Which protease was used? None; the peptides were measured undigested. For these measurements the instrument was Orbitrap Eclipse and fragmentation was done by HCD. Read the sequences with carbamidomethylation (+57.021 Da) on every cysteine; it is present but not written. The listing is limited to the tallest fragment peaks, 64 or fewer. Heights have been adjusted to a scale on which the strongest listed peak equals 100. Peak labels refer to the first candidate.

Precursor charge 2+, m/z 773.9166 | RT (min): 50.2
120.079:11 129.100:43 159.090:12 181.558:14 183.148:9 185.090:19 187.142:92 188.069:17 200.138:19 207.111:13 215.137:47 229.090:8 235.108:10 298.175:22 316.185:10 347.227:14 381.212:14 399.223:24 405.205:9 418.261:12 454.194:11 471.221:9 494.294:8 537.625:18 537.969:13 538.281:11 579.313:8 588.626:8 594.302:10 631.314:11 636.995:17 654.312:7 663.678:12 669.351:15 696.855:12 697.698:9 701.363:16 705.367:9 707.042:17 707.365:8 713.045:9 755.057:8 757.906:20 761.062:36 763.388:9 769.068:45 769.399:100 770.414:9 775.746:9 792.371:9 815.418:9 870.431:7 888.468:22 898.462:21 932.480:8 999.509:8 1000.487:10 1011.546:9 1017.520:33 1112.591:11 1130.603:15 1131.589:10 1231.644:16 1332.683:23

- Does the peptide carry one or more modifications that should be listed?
  No.

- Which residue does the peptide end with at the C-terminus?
  T, threonine.

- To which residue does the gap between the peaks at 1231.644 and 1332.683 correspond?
  The step is 101.039; threonine (T) has residue mass 101.048 and matches it.

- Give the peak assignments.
  347.227 → y3
418.261 → y4
888.468 → y9
1017.520 → y10
1130.603 → y11
1231.644 → y12
1332.683 → y13
215.137 → b2
316.185 → b3
999.509 → y10-H2O
1000.487 → y10-NH3
1112.591 → y11-H2O
298.175 → b3-H2O
399.223 → b4-H2O
870.431 → b9-NH3
705.367 → b14-H2O^2
187.142 → a2
229.090 → internal GGN

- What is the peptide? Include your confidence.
  1) TLTTLEGGNLEAKVT, 99%